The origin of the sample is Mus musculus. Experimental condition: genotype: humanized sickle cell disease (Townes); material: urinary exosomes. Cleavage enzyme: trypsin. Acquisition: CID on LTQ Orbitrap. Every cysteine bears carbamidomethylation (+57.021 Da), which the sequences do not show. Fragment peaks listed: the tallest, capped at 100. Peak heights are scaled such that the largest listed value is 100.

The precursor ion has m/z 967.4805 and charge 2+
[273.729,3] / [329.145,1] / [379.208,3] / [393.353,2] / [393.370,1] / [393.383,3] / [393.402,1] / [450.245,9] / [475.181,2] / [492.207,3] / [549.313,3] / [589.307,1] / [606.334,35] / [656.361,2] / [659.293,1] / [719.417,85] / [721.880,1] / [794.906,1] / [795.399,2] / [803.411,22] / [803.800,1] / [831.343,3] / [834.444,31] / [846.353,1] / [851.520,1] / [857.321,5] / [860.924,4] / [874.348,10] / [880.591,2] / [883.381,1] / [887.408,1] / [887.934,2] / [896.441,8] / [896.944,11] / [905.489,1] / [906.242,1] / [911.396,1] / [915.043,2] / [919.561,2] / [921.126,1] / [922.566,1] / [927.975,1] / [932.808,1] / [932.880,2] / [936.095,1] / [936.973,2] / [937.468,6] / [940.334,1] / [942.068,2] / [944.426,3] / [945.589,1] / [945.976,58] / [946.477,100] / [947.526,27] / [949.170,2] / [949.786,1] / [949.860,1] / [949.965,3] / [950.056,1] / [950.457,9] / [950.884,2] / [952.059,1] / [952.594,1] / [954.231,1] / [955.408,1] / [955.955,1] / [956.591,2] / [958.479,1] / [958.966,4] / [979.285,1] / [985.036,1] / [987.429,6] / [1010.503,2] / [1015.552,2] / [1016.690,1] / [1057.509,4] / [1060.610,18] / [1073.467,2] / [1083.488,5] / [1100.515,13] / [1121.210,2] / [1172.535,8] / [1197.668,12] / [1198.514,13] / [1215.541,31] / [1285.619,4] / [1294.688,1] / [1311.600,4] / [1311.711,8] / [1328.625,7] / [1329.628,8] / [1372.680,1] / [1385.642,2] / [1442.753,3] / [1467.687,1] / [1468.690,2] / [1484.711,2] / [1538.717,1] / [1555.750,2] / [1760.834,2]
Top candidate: (carb)-VADYMNHLIDIGVAGFR [tentative, 60%]
Ions assigned:
| m/z | ion |
|---|---|
| 329.145 | b3 |
| 379.208 | y3 |
| 450.245 | y4 |
| 492.207 | b4 |
| 549.313 | y5 |
| 589.307 | y6-NH3 |
| 606.334 | y6 |
| 656.361 | y12(2+) |
| 719.417 | y7 |
| 721.880 | y13(2+) |
| 803.411 | y14(2+) |
| 834.444 | y8 |
| 846.353 | a7 |
| 857.321 | b7-NH3 |
| 860.924 | y15(2+) |
| 874.348 | b7 |
| 887.934 | y16-NH3(2+) |
| 896.441 | y16(2+) |
| 896.944 | y16(2+) M+1 |
| 947.526 | y9 |
| 958.479 | precursor-H2O(2+) |
| 958.966 | precursor-NH3(2+) |
| 987.429 | b8 |
| 1060.610 | y10 |
| 1083.488 | b9-NH3 |
| 1100.515 | b9 |
| 1197.668 | y11 |
| 1198.514 | b10-NH3 |
| 1215.541 | b10 |
| 1294.688 | y12-NH3 |
| 1311.600 | b11-NH3 |
| 1311.711 | y12 |
| 1328.625 | b11 |
| 1329.628 | b11 M+1 |
| 1385.642 | b12 |
| 1442.753 | y13 |
| 1467.687 | b13-NH3 |
| 1468.690 | b13-NH3 M+1 |
| 1484.711 | b13 |
| 1538.717 | b14-NH3 |
| 1555.750 | b14 |